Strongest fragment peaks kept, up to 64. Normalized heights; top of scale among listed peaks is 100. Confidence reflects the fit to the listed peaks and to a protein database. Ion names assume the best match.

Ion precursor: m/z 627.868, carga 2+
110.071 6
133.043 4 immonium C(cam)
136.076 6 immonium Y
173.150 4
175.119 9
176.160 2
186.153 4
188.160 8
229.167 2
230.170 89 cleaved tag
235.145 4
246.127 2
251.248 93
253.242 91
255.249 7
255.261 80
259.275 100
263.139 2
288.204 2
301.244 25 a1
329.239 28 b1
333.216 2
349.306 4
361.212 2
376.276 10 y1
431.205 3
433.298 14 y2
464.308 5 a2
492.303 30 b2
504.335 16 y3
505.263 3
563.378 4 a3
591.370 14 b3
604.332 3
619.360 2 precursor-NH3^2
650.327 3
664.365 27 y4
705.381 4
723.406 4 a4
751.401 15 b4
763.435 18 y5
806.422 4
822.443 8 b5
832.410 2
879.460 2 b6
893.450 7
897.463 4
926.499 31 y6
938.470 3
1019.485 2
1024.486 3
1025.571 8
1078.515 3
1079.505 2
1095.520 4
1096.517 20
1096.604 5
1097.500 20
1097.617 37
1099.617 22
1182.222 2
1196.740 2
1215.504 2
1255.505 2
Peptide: (tmt)-VYVC(cam)AGK(tmt) [0.99]
PTMs: a TMT 6/10/11-plex tag on the N-terminus, carbamidomethylation on C4 and a TMT 6/10/11-plex tag on K7
Calculated monoisotopic mass: 1253.7208 Da
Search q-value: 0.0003
Organism: Mytilus galloprovincialis
Measured neutral mass: 1253.721 Da

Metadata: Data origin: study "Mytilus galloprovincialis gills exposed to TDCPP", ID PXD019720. Sampled organism(s): Mytilus galloprovincialis. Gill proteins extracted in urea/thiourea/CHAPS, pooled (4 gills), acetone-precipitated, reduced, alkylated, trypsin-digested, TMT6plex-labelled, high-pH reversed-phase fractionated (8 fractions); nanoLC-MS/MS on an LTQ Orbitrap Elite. The sample: run type: fraction series; material: gills; mixed conditions: control, solvent control (acetone) and TDCPP 10 µg/L at 7 and 28 days; extract: high pH reversed-phase peptide fraction; fraction: fraction 6. The proteins had been digested by trypsin. The instrument used was LTQ Orbitrap Elite.